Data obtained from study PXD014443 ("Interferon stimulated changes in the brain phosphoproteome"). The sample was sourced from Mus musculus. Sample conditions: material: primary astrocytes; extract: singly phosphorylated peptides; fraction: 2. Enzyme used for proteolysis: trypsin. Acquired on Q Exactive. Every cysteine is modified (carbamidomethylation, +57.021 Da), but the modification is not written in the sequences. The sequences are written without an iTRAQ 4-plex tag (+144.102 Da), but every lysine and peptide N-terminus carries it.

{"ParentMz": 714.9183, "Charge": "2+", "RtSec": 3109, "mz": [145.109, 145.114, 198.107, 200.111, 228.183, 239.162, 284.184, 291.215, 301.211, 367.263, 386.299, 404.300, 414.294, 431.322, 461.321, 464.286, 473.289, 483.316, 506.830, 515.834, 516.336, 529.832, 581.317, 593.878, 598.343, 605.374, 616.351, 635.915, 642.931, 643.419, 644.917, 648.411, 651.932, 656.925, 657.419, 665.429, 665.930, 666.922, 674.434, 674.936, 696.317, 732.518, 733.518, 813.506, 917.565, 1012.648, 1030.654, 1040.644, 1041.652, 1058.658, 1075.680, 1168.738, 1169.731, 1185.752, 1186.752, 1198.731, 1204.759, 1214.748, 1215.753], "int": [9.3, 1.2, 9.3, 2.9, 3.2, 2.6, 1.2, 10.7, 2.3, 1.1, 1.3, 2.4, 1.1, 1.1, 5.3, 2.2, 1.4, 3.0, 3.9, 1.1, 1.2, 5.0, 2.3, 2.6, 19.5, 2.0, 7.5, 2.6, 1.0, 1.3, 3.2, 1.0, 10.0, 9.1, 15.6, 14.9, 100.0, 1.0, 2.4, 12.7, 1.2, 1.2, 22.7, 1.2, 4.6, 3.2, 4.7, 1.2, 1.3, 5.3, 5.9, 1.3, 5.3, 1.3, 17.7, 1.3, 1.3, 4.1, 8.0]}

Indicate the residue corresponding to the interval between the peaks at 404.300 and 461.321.
The two peaks differ by 57.021; this matches glycine (G), residue mass 57.021.

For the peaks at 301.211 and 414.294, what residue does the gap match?
The spacing of 113.083 matches leucine or isoleucine (L/I), whose residue mass is 113.084.

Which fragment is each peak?
mz,ion
291.22,y1 +K
404.30,y2 +L
461.32,y3 +G
733.52,y4 +K
367.26,y4^2
301.21,b1 +R
414.29,b2 +L
696.32,b4 +S[Phospho]D
917.57,y6-H3PO4
1030.65,y7-H3PO4
515.83,y7-H3PO4^2
483.32,b3-H3PO4
598.34,b4-H3PO4
464.29,b6-H3PO4^2
1040.64,b7-H3PO4
386.30,a2
665.93,prec-H3PO4^2
145.11,cleaved tag
516.34,y7-H3PO4^2 isotope
1041.65,b7-H3PO4 isotope

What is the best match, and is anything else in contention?
RLS[Phospho]DKGLK
How sure: secure, 99%
Next best: nothing close

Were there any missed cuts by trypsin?
Missed after R1 and K5; count 2.

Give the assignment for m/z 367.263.
m/z 367.263 represents y4^2, namely the last 4 residues (KGLK), charge 2+.

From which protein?
Heterogeneous nuclear ribonucleoprotein U (Hnrnpu, Q8VEK3), residues 24 to 31.